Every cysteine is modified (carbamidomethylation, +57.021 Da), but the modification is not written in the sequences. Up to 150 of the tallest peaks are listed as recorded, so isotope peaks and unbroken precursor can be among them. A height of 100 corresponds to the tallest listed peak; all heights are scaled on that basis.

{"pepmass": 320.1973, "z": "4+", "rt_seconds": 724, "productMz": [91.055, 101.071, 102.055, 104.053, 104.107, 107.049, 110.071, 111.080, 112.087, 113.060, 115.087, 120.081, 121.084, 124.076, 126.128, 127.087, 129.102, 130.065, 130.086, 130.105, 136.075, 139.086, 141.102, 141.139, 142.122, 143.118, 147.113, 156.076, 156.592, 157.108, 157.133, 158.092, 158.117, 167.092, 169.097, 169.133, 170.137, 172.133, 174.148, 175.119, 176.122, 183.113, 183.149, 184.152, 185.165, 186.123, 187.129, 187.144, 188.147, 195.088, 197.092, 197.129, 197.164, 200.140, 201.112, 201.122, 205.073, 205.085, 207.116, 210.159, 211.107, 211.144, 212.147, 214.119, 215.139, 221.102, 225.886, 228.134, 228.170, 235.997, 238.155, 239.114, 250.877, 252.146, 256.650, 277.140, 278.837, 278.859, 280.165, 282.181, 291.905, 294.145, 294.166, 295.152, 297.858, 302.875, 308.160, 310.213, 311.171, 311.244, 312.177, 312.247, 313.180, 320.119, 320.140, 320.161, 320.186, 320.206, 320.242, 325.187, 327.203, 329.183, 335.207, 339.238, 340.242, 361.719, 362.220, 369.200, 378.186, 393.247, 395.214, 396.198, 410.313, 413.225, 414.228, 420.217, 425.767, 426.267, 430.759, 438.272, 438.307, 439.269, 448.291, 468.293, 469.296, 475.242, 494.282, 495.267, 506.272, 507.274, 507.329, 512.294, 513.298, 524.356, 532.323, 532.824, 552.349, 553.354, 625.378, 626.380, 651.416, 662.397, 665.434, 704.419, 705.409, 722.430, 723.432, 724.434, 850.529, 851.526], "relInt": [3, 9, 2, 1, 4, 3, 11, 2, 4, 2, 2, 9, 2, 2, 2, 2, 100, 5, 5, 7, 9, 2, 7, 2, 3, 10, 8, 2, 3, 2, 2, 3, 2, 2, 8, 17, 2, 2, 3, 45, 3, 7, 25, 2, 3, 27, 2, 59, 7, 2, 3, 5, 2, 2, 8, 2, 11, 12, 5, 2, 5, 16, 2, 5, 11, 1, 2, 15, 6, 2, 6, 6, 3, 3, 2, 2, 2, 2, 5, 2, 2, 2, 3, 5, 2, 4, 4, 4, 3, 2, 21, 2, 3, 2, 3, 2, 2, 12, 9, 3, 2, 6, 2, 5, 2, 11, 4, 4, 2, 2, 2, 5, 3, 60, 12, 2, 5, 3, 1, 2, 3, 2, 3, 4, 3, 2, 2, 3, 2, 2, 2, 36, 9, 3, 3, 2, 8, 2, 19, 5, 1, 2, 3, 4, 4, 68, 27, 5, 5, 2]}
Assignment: TLNVKPLVTHR (secure)
Mods: none
Chemical formula: C57H100N18O15
Mass error: -1.1 ppm
Cleavages seen: 9 of 10
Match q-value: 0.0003
Protein: Sorbitol dehydrogenase (Sord, Q64442)
Location: 315-325
Neutral mass: 1276.760 Da
Residues whose order the peaks leave open: T1-L2
Matched peaks:
  110.071 immonium H
  112.087 immonium R-NH3
  156.592 y2++
  157.108 y1-H2O
  158.092 y1-NH3
  175.119 y1
  176.122 y1 13C
  183.113 internal VT-H2O
  183.149 internal PL-CO
  184.152 internal PL-CO 13C
  186.123 internal NV-CO
  187.129 internal NV-CO 13C
  187.144 a2
  188.147 a2 13C
  197.129 b2-H2O
  200.140 internal LN-CO
  201.122 internal VT
  207.116 y3++
  211.144 internal PL
  212.147 internal PL 13C
  214.119 internal NV
  215.139 b2
  221.102 internal TH-H2O
  228.134 internal LN
  228.170 internal VK
  238.155 y8++++
  239.114 internal TH
  256.650 y4++
  294.166 y2-H2O
  295.152 y2-NH3
  310.213 internal PLV
  311.171 b3-H2O
  312.177 y2
  313.180 y2 13C
  327.203 b6++
  329.183 b3
  339.238 internal KPL
  340.242 internal KPL 13C
  361.719 y6++
  362.220 y6++ 13C
  395.214 y3-H2O
  396.198 y3-NH3
  413.225 y3
  414.228 y3 13C
  425.767 y7++
  426.267 y7++ 13C
  438.307 internal VKPL
  439.269 internal NVKP
  494.282 y4-H2O
  495.267 y4-NH3
  512.294 y4
  513.298 y4 13C
  532.323 y9++
  532.824 y9++ 13C
  625.378 y5
  626.380 y5 13C
  704.419 y6-H2O
  705.409 y6-NH3
  722.430 y6
  723.432 y6 13C
  724.434 y6 13C2
  850.529 y7
  851.526 y7 13C

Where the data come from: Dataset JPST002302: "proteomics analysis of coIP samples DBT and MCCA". The sample was obtained from Mus musculus. Sample details: genotype: wild type; treatment: IgG control pull-down. Digestion: trypsin. Instrument and fragmentation method: Q Exactive, HCD.